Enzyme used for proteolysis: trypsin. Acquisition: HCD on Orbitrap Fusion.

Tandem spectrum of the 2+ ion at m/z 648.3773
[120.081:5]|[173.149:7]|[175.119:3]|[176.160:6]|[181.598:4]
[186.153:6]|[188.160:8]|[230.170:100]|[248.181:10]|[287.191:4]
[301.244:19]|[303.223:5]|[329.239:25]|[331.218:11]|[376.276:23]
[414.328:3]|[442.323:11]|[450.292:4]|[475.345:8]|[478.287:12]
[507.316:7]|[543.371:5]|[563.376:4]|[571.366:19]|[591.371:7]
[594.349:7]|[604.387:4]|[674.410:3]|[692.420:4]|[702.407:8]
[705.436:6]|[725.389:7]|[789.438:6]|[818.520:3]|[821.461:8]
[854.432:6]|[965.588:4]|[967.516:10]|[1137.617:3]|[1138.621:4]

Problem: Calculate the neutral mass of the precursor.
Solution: 1294.740 Da, where the mass equals 2 times (m/z − 1.00728).

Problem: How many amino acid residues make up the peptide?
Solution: Its length is 7 residues.

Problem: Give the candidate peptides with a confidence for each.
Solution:
1. [TMT6plex]-VLEMSMK[TMT6plex]: 99%

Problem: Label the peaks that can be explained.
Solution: 230.170 [intact tag], 301.244 [a1], 329.239 [b1], 376.276 [y1], 414.328 [a2], 442.323 [b2], 507.316 [y2], 543.371 [a3], 571.366 [b3], 594.349 [y3], 674.410 [a4], 702.407 [b4], 725.389 [y4], 789.438 [b5], 854.432 [y5], 967.516 [y6]

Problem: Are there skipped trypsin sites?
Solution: No missed sites.